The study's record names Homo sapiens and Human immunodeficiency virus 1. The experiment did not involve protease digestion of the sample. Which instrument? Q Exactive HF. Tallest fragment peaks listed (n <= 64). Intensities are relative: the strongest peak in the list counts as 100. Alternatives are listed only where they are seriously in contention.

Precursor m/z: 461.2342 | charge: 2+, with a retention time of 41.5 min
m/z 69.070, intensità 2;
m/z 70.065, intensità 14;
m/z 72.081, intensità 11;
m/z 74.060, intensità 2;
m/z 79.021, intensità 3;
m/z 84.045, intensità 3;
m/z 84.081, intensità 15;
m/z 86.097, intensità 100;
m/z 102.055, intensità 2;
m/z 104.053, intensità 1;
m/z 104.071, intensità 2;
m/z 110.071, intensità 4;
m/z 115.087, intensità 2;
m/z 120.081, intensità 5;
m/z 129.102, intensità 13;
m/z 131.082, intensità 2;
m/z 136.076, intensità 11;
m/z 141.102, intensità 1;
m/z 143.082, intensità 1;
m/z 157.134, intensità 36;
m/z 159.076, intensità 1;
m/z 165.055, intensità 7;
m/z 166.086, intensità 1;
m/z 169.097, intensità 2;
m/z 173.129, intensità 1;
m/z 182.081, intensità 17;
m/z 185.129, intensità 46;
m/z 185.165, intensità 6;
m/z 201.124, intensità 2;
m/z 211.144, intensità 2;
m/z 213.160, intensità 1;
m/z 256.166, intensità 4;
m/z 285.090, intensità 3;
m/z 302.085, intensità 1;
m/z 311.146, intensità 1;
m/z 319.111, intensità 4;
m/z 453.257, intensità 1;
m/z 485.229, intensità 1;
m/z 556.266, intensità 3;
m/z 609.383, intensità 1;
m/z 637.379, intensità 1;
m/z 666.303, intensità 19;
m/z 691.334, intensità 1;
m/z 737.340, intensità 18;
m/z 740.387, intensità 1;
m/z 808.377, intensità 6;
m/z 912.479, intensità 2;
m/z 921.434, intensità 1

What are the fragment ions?
  182.081 y1 +Y
  285.090 y2 +C
  666.303 y6
  737.340 y7 +A
  808.377 y8 +A
  185.129 b2 +LA
  256.166 b3 +A
  637.379 b7
  740.387 b8 +C
  157.134 a2
  609.383 a7
  115.087 int. AA-CO
  141.102 int. AP-CO
  143.082 int. AA
  169.097 int. AP
  485.229 int. PRGAC
  70.065 imm(P)
  86.097 imm(L/I)
  136.076 imm(Y)

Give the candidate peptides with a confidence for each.
LAAPRGACY
Confidence: 99%

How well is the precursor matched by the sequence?
m/z calculated: 461.2342. Resulting error: 0.0 ppm.

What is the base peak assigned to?
That peak, m/z 86.097, is imm(L/I): the immonium ion of leucine or isoleucine.

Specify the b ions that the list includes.
b2, b3, b7 and b8.